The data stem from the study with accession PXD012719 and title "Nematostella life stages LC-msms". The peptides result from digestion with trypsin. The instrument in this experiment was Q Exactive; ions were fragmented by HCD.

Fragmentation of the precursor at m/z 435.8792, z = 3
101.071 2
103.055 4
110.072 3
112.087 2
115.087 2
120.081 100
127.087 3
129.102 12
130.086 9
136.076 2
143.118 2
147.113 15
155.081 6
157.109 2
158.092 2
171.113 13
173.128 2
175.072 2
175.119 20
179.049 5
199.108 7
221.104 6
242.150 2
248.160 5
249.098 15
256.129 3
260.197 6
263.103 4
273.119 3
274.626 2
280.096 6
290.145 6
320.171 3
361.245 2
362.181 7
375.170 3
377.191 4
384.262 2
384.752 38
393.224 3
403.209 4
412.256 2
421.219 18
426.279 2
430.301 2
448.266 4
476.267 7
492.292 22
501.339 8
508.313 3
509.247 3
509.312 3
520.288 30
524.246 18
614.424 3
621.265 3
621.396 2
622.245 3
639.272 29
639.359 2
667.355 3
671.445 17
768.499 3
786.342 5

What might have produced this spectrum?
RYTVFN[+0.9840]SFDR
ID confidence: very high, 99%

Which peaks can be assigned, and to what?
immonium R-NH3 (112.09), immonium F (120.08), immonium Y (136.08), y(1)-H2O (157.11), y(1)-NH3 (158.09), y(1) (175.12), internal-FN[+0.9840] (263.10), y(2)-NH3 (273.12), y(2) (290.15), b(2) (320.17), a(3) (393.22), b(3)-H2O (403.21), b(3) (421.22), a(4) (492.29), b(4) (520.29), y(4) (524.25), y(5)-H2O (621.27), y(5)-NH3 (622.25), y(5) (639.27), a(5) (639.36), b(5) (667.36), y(6) (786.34)

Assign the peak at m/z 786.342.
m/z 786.342, ion y(6), the last 6 residues (FNSFDR), charge 1+.